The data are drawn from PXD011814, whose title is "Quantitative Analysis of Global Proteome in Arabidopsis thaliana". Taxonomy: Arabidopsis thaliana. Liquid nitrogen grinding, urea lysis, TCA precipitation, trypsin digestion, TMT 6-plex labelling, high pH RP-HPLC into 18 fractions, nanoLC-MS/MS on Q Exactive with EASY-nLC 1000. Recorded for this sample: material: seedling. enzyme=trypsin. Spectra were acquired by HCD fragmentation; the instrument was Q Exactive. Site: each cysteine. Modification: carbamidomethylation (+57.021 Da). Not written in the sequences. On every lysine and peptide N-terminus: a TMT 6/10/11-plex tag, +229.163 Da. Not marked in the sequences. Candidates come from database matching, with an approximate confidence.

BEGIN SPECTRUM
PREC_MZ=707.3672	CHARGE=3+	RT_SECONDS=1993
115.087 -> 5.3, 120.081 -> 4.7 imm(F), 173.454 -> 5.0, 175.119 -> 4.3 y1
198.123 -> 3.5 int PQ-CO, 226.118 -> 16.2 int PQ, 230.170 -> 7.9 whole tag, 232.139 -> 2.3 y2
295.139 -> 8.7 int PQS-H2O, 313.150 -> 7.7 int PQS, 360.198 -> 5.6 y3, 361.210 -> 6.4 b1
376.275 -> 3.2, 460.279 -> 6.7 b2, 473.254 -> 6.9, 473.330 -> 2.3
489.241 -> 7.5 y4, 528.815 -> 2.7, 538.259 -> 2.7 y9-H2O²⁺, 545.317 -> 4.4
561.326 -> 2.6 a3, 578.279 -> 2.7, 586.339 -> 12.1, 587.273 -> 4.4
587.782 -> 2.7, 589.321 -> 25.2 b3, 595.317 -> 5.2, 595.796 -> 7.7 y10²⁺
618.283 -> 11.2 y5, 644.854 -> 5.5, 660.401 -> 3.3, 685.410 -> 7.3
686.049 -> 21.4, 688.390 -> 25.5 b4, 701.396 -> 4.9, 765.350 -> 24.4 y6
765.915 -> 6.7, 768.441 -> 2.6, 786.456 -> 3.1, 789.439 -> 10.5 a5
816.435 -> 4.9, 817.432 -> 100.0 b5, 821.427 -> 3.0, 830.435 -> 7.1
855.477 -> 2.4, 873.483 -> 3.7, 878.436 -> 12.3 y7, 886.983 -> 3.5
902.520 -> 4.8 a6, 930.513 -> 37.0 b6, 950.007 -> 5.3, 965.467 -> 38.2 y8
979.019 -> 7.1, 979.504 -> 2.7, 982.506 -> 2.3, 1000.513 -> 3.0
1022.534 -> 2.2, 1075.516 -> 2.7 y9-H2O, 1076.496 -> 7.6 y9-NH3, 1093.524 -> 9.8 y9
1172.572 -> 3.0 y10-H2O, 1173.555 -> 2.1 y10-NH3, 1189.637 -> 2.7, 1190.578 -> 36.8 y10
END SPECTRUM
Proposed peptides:
#1 MVEVEIPQSLFEEQGR	confident, 99%
Modifications: only the fixed ones; Formula: C90[13C]4H151N22[15N]O30S; Mass error: -1.2 ppm; Matched intensity: 73%; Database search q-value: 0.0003; Protein's organism: Arabidopsis thaliana; Measured neutral mass: 2119.080 Da; Residues whose order the peaks leave open: none